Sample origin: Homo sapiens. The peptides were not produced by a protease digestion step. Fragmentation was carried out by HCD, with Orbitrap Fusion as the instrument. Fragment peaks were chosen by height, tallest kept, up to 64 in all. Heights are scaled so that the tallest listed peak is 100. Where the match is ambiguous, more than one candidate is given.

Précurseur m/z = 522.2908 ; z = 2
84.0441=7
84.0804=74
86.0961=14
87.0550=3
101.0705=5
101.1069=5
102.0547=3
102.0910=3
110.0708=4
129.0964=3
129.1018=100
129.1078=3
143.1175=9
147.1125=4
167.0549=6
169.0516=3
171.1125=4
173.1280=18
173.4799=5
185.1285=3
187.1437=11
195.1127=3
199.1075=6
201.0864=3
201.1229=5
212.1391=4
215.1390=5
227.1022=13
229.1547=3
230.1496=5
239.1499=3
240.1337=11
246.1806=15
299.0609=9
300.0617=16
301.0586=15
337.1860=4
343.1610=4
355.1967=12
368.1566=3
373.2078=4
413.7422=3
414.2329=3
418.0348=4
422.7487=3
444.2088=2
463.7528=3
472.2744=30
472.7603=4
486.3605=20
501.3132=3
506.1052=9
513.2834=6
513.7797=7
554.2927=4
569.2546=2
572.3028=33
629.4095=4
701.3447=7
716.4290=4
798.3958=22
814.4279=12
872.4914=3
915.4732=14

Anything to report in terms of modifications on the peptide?
Nope.

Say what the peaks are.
{"y2 +KV": 246.1806, "y4 +PE": 472.2744, "y7 +GGD": 701.3447, "y8 +L": 814.4279, "y9 +T": 915.4732, "b2 +KT": 230.1496, "b6": 572.3028, "b8 +PE": 798.3958, "b9++ +K": 463.7528, "y2-NH3": 229.1547, "b2-H2O": 212.1391, "b6-H2O": 554.2927, "a1": 101.1069, "precursor-H2O++": 513.2834, "precursor-NH3++": 513.7797, "internal PEK-H2O": 337.1860, "internal LGGD": 343.1610, "internal PEK": 355.1967, "imm E-H2O": 84.0441, "imm K-NH3": 84.0804, "imm L/I": 86.0961, "imm E": 102.0547}

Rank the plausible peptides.
KTLGGDPEKV
Est. probability: 0.99
Runners-up: n/a